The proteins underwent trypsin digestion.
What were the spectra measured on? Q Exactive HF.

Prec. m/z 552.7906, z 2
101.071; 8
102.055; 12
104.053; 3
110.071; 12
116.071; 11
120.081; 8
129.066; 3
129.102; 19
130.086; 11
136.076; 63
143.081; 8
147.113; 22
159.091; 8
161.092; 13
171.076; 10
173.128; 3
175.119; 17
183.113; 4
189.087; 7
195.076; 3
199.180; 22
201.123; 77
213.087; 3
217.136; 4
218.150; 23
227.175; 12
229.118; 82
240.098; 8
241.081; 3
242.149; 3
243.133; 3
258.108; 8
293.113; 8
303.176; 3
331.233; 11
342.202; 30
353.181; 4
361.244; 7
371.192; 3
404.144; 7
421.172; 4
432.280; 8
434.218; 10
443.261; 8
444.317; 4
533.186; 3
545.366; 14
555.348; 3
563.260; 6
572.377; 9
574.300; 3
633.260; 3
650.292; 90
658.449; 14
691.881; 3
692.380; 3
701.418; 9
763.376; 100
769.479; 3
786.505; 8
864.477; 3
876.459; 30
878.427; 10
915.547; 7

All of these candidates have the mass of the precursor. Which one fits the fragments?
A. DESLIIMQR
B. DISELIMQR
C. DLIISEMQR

Option C, DLIISEMQR. Per candidate, the matched b and y ions number 3 for A, 5 for B and 9 for C.

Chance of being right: 99%
Labelled peaks: 101.071 Imm-Q, 102.055 Imm-E, 104.053 Imm-M, 175.119 y1, 199.180 internal LI-CO, 201.123 a2, 227.175 internal LI, 229.118 b2, 303.176 y2, 342.202 b3, 434.218 y3, 563.260 y4, 633.260 y5-NH3, 650.292 y5, 763.376 y6, 876.459 y7
Another precursor seems to contribute: STEQILATLK/2 at m/z 552.32, with 147.113 y1, 189.087 b2, 361.244 y3, 432.280 y4, 545.366 y5, 658.449 y6, 786.505 y7, 915.547 y8